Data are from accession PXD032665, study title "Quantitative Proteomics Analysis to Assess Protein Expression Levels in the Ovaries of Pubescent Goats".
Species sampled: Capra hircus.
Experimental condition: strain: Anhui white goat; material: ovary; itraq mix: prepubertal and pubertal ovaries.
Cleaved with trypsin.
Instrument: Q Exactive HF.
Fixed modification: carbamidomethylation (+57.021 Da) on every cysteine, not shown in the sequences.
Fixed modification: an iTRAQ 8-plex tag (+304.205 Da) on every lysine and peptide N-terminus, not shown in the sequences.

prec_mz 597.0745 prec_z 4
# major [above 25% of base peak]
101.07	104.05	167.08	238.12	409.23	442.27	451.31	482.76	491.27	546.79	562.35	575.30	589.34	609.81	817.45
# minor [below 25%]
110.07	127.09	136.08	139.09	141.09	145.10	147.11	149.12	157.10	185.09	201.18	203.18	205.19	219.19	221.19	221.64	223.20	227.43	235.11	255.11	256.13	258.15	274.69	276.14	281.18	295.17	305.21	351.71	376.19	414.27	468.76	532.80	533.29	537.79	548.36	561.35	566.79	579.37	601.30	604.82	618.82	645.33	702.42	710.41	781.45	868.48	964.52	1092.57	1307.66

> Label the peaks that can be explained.
451.31	y1 +K
579.37	y2 +Q
710.41	y3 +M
781.45	y4 +A
868.48	y5 +S
442.27	b1 +H
221.64	b1²⁺
589.34	b2 +F
295.17	b2²⁺
702.42	b3 +L
351.71	b3²⁺
817.45	b4 +D
409.23	b4²⁺
964.52	b5 +F
482.76	b5²⁺
1092.57	b6 +Q
546.79	b6²⁺
575.30	b7²⁺ +G
618.82	b8²⁺ +S
1307.66	b9 +A
562.35	y2-NH3
537.79	b6-H2O²⁺
566.79	b7-NH3²⁺
609.81	b8-H2O²⁺
645.33	b9-H2O²⁺
414.27	a1
157.10	internal PS-CO
167.08	internal PS-H2O
185.09	internal PS
238.12	internal PSA-H2O
256.13	internal PSA
276.14	internal FQ
376.19	internal FLD
101.07	Imm-Q
104.05	Imm-M
110.07	Imm-H
305.21	tag ion

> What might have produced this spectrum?
HFLDFQGSAIPSAMQK
Confidence: almost certain, 99%

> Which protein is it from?
15-oxoprostaglandin 13-reductase (PTGR3, A0A452F8C8), residues 20 to 35.

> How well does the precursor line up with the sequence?
The error is -3.5 ppm relative to the theoretical m/z of 597.0766.